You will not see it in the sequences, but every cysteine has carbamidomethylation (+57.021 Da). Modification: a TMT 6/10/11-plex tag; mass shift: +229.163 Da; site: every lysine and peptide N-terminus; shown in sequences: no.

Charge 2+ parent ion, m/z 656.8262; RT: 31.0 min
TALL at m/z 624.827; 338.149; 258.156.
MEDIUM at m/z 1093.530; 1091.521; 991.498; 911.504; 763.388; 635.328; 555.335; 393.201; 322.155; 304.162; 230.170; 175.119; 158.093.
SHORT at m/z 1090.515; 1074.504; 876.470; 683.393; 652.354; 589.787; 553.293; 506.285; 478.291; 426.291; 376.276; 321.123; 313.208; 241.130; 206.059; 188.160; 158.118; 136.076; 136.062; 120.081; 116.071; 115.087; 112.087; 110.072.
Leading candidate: M(diox)LEQLDM(ox)R
Posterior probability: 90%
Modifications: dioxidation on M1 and oxidation on M7
Chemical formula: C50[13C]4H94N13[15N]O19S2
Calculated mass: 1311.6366 Da
Explained intensity: 60%
Cleavages seen: 7 of 7
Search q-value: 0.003
Measured neutral mass: 1311.638 Da
Order not fixed by the main ion series: none
Fragment assignments: 175.119 = y1 | 322.155 = y2 | 393.201 = b1 | 506.285 = b2 | 635.328 = b3 | 763.388 = b4 | 876.470 = b5 | 991.498 = b6 | 158.093 = y1-NH3 | 258.156 = y2-CH4SO | 478.291 = a2 | 624.827 = precursor-CH4SO 2+ | 112.087 = imm(R-NH3) | 230.170 = whole tag

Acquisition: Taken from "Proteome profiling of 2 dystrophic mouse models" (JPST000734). The sample comes from Mus musculus. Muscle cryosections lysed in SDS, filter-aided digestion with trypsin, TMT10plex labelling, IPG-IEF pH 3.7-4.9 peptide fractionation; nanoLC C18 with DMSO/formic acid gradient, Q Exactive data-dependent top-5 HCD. The enzyme used for digestion was trypsin. Note that the data were acquired on Q Exactive with HCD fragmentation.